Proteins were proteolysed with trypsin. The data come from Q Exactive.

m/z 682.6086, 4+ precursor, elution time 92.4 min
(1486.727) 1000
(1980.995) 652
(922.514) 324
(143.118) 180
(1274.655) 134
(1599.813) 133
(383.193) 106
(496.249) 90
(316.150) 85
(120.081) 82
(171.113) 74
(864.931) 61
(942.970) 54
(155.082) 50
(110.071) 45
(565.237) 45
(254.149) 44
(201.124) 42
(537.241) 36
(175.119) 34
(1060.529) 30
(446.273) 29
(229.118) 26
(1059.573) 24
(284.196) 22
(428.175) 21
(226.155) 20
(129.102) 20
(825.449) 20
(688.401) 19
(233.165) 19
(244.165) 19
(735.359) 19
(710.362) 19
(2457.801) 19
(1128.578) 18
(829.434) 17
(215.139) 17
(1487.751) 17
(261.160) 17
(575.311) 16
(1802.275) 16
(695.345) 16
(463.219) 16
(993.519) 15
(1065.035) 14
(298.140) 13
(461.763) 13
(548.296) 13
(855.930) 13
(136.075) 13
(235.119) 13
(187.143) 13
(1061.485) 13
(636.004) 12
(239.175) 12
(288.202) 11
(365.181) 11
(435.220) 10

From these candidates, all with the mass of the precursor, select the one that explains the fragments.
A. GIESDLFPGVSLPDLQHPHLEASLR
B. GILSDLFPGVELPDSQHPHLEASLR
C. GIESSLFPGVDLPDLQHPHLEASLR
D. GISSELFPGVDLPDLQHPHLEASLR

B (GILSDLFPGVELPDSQHPHLEASLR). The b and y ion matches total 10 for A, 21 for B, 10 for C and 10 for D.

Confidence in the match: near certain
Ions assigned:
110.07 imm(H)
120.08 imm(F)
143.12 a2
155.08 internal PG
171.11 b2
175.12 y1
201.12 internal LS
229.12 internal DL
233.17 internal LF-CO
235.12 internal HP
254.15 internal PGV
261.16 internal LF
284.20 b3
288.20 y2
298.14 internal LSD-H2O
316.15 internal LSD
383.19 internal PGVE
428.18 internal PDSQ
446.27 y4
461.76 y8²⁺
463.22 internal SDLF
496.25 y13³⁺
565.24 internal PDSQH
575.31 y5
688.40 y6
695.35 y12²⁺
710.36 y19³⁺
735.36 y13-NH3²⁺
825.45 y7
855.93 y15-H2O²⁺
864.93 y15²⁺
922.51 y8
942.97 y17²⁺
1059.57 y9
1065.04 y19²⁺
1128.58 b11
1274.66 y11
1486.73 y13
1599.81 y14